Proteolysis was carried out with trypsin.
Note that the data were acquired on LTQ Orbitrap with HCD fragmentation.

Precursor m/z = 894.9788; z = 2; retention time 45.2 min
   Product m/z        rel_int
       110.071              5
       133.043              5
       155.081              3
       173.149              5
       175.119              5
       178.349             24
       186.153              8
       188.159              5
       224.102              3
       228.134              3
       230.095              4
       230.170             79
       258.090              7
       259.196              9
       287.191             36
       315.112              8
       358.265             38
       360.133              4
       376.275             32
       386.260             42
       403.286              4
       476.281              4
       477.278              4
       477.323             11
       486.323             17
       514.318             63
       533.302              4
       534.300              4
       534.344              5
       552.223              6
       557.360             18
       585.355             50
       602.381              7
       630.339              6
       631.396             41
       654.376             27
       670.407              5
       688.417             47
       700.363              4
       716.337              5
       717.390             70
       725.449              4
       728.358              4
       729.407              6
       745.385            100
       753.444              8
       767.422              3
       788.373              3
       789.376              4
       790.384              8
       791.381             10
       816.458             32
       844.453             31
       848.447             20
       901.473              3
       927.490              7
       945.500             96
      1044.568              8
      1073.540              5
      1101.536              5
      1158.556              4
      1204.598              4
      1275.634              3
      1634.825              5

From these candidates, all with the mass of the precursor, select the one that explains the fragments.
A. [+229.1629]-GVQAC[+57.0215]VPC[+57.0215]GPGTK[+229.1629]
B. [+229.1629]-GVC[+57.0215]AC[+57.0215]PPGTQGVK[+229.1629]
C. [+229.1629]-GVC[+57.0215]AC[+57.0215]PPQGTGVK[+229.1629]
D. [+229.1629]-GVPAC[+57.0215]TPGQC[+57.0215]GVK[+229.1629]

Option A. Number of matched b and y ions: 18 for A, 3 for B, 3 for C and 3 for D.

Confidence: 99%
Assignments: immonium C(cam) at 133.04; GP internal at 155.08; VQ internal at 228.13; PC[+57.0215]-CO internal at 230.10; cleaved tag at 230.17; PC[+57.0215] internal at 258.09; a1 at 259.20; b1 at 287.19; PC[+57.0215]G internal at 315.11; a2 at 358.27; QAC[+57.0215] internal at 360.13; y1 at 376.28; b2 at 386.26; y2 at 477.32; a3 at 486.32; b3 at 514.32; y3 at 534.34; a4 at 557.36; b4 at 585.36; y4 at 631.40; y5-H2O at 670.41; y5 at 688.42; a5 at 717.39; b5-NH3 at 728.36; b5 at 745.39; a6 at 816.46; b6 at 844.45; y6 at 848.45; y7-H2O at 927.49; y7 at 945.50; y8 at 1044.57; a8 at 1073.54; b8 at 1101.54; b9 at 1158.56; y9 at 1204.60; y10 at 1275.63